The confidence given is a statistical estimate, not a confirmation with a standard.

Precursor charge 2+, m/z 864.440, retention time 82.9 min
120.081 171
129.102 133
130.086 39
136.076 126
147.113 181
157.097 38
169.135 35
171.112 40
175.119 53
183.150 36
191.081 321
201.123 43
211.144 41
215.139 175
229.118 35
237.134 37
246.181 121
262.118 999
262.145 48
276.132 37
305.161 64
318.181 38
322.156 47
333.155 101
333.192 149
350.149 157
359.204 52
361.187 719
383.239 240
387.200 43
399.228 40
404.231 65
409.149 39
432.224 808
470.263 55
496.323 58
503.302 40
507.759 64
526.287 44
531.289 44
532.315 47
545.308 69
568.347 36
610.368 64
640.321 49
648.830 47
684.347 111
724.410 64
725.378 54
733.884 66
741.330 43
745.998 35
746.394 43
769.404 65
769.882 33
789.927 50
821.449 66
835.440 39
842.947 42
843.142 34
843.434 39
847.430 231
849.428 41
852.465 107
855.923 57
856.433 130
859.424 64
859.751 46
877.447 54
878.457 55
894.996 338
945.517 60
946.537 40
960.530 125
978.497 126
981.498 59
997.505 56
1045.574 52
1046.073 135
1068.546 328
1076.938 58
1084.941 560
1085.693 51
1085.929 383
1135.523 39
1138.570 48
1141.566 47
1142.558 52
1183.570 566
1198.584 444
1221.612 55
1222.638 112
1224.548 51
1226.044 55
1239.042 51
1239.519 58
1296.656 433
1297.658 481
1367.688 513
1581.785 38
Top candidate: [+43.0058]-FAVALDSEQNNIHVK
Certainty: 0.99
Could also be: -
Modifications: carbamylation on the N-terminus
Molecular formula: C75H118N22O25
Calculated monoisotopic mass: 1726.8638 Da
Share of listed intensity explained: 56%
Source protein: Transcription elongation factor SPT5 (SUPT5H, O00267)
Measured neutral mass: 1726.865 Da
Annotated peaks: imm. F 120.081, y(1)-H2O 129.102, y(1)-NH3 130.086, y(1) 147.113, internal AV 171.112, b(1) 191.081, internal LD-CO 201.123, internal LD 229.118, internal HV 237.134, y(2) 246.181, b(2) 262.118, a(3) 333.192, b(3) 361.187, y(3) 383.239, a(4) 404.231, b(4) 432.224, y(4) 496.323, b(5) 545.308, y(5) 610.368, y(11)-NH3^2 640.321, y(11)^2 648.830, y(12)^2 684.347, y(6) 724.410, y(13)-NH3^2 725.378, y(13)^2 733.884, y(14)^2 769.404, y(7)-NH3 835.440, y(7) 852.465, prec-NH3^2 855.923, y(9) 1068.546, y(10) 1183.570, y(11) 1296.656, y(11) 13C 1297.658, y(12) 1367.688

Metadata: Sample: Homo sapiens. The sample: strain: U2OS; treatment: hydroxyurea; time: 2 h; extract: His10-SUMO-2 conjugate purification (denaturing). The peptides come from proteins digested with trypsin. Fragmentation | HCD.